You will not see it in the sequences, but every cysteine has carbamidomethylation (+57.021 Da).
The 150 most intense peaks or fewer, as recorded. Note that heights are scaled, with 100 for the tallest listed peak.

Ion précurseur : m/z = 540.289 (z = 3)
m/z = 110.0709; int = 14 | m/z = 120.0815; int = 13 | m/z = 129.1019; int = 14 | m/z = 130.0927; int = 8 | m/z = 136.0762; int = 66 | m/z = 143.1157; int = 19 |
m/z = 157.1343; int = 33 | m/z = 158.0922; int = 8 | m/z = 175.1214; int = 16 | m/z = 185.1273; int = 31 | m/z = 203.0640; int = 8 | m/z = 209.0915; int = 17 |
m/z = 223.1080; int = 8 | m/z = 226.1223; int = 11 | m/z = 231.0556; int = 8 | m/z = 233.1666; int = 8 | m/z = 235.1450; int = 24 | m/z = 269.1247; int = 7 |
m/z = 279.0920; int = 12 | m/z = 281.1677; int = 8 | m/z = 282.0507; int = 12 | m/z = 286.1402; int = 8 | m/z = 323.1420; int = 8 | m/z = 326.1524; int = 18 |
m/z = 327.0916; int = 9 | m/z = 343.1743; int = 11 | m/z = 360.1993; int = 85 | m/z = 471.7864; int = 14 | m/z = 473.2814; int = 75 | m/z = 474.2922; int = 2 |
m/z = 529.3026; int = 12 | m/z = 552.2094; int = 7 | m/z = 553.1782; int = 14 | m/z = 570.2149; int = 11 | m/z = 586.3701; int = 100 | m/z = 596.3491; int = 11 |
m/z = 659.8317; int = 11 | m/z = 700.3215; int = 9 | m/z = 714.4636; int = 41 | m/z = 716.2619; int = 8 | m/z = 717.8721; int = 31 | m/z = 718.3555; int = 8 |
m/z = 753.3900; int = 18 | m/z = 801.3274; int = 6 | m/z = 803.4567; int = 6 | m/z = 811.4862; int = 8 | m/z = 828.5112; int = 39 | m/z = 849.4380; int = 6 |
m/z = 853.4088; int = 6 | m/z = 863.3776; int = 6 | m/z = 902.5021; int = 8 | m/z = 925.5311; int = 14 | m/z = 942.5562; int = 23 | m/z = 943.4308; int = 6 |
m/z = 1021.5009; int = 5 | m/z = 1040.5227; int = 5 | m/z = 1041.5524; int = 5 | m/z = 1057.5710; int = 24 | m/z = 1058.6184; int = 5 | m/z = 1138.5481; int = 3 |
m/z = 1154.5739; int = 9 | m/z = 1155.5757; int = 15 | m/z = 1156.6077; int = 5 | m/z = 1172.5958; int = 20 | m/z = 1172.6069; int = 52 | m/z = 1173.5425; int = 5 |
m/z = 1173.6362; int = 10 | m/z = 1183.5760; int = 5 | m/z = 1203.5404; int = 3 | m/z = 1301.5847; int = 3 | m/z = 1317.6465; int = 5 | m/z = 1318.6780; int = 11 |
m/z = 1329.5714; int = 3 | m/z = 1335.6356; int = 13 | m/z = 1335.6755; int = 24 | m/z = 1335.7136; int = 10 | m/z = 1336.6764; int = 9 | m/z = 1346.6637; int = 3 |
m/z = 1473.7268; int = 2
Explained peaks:
- y5, 586.3701
- y3, 360.1993
- y4, 473.2814
- imm Y, 136.0762
- y10, 1172.6069
- y6, 714.4636
- y7, 828.5112
- a2, 157.1343
- y12 2+, 717.8721
- b2, 185.1273
- y9, 1057.5710
- y11, 1335.6755
- y8, 942.5562
- y13 2+, 753.3900
- y1, 175.1214
- y10-NH3, 1155.5757
- y8-NH3, 925.5311
- y8 2+, 471.7864
- y9 2+, 529.3026
- y3-NH3, 343.1743
- y11-NH3 2+, 659.8317
- y10-H2O, 1154.5739
- y11 13C, 1336.6764
- y1-NH3, 158.0922
- y7-NH3, 811.4862
- y11-H2O, 1317.6465
Peptide: IAVYDDNNKLIGQR
Match probability: 0.99
Alternatives: none
Molecular formula: C70H115N21O23
Calculated monoisotopic mass: 1617.8475 Da
Share of listed intensity explained: 63%
Cleavages seen: 12 of 13
From protein: 1-phosphatidylinositol 4,5-bisphosphate phosphodiesterase (PLCB4, A0A5F9DGH6)
Position in protein: 715-728
Precursor neutral mass: 1617.845 Da

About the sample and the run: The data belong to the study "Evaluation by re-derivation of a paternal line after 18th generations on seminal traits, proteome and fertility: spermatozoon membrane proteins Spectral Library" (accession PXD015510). Taxon: Oryctolagus cuniculus cuniculus. The sample: strain: paternal line R; material: spermatozoa. Digest: trypsin. Analysis was carried out on TripleTOF 5600.